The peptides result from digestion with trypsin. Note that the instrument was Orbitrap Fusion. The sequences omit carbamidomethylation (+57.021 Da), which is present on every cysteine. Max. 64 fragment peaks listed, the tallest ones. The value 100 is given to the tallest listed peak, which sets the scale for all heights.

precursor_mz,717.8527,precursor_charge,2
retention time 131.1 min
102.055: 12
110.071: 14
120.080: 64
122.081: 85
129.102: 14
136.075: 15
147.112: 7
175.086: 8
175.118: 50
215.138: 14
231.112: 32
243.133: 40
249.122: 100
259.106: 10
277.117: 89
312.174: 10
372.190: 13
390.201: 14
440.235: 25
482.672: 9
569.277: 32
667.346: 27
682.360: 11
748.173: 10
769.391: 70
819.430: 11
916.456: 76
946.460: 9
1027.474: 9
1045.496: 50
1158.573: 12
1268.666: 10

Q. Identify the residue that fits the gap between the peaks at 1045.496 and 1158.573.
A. Delta = 113.077; match: leucine or isoleucine (L/I) (residue mass 113.084).

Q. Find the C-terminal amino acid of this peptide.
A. R (arginine).

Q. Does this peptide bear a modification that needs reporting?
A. No, none.

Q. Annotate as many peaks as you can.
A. y1 +R = 175.118, y2 +H = 312.174, y3 +Q = 440.235, y4 +E = 569.277, y5 +L = 682.360, y6 +S = 769.391, y7 +F = 916.456, y8 +E = 1045.496, y9 +L = 1158.573, b2 +EF = 277.117, b3 +L = 390.201, b2-H2O = 259.106, b3-H2O = 372.190, a1 = 102.055, a2 = 249.122, int. LE-CO = 215.138, int. LE = 243.133, immonium H = 110.071, immonium F = 120.080

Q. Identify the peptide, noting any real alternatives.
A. {"EFLEFSLEQHR": "near certain, 99%"}